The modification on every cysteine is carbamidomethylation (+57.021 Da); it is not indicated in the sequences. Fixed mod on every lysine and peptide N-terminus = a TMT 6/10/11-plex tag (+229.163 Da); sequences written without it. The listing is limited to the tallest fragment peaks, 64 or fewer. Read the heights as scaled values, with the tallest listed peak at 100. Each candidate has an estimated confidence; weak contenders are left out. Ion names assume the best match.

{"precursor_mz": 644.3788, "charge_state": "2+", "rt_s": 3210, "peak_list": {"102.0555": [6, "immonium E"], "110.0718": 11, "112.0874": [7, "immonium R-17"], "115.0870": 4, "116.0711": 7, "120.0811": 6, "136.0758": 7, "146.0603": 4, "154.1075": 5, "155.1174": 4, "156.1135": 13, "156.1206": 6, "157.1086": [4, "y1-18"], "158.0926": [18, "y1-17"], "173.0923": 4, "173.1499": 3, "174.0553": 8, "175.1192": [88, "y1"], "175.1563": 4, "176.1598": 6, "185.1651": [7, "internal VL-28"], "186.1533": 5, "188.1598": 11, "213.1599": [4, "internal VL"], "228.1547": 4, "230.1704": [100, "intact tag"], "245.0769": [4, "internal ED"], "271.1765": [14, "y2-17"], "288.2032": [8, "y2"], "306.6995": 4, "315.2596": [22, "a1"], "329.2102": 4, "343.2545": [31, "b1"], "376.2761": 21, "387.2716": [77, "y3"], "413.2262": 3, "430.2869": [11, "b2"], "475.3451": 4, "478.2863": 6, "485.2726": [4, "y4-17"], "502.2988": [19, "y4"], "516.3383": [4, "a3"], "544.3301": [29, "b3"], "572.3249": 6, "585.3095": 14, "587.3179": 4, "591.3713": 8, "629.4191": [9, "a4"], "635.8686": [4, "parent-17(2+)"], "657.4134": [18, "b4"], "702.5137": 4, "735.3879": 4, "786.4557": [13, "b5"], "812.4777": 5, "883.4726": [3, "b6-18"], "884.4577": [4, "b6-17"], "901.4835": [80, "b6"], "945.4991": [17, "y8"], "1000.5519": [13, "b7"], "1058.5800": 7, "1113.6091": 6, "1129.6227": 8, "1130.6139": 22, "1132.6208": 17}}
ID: LSNLEDVLR 99%
Formula: C53[13C]4H99N14[15N]O18; Calculated monoisotopic mass: 1286.7397 Da; Error: +2.6 ppm; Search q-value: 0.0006; From protein: SUN domain-containing protein 1 (Sun1, Q9D666); Position in protein: 570-578; Neutral mass: 1286.743 Da; Order taken from the database: none

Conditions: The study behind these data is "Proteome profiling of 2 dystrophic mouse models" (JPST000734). The sample material stems from Mus musculus. Sample conditions: strain: C57BL/6 background; material: tibialis anterior muscle; health: mixed: healthy and Duchenne muscular dystrophy models; time: 16 weeks of age; multiplexed genotypes: wild type, mdx, mdx52 (3 mice each); fraction: IEF fraction 37. The digesting enzyme was trypsin. Setup: Q Exactive, HCD.